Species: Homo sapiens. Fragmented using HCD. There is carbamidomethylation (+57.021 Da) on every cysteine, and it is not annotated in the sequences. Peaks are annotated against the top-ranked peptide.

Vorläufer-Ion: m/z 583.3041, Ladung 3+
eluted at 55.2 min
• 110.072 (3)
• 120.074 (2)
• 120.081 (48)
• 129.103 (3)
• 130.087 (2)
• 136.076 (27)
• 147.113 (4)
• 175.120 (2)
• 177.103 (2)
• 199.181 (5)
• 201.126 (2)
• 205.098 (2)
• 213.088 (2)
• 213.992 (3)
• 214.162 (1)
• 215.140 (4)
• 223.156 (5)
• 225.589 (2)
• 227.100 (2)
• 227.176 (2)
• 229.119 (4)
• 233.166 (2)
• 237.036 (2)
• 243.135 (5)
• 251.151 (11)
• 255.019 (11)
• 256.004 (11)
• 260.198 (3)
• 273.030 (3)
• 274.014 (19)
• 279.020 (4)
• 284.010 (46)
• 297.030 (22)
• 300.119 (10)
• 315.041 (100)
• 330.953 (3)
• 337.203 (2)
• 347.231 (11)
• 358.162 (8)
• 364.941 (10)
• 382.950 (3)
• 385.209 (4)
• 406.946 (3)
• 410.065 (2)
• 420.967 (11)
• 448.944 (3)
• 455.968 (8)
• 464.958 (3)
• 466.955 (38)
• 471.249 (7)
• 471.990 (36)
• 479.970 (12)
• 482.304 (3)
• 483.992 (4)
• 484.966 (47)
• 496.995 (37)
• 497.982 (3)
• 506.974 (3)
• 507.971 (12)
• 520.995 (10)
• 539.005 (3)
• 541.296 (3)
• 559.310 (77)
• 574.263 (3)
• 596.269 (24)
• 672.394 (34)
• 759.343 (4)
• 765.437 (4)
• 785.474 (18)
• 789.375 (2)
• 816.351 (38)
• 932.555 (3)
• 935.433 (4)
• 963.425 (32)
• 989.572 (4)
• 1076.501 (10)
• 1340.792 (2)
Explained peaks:
  147.11 y1
  260.20 y2
  347.23 y3
  559.31 y5
  672.39 y6
  785.47 y7
  932.56 y8
  989.57 y9
  251.15 b2
  596.27 b5
  759.34 b6
  816.35 b7
  963.43 b8
  1076.50 b9
  129.10 y1-H2O
  130.09 y1-NH3
  541.30 y5-H2O
  223.16 a2
  935.43 a8
  300.12 internal-PDS
  110.07 imm. H
  120.08 imm. F
  136.08 imm. Y
Ranked matches:
1. HISEEYGFLLPDSLK | high, 99%
Modifications: none
Theoretical neutral mass: 1746.8829 Da
Matched intensity: 41%
Organism: Homo sapiens
Order not fixed by the main ion series: H1-I2, S3-E5, P11-D12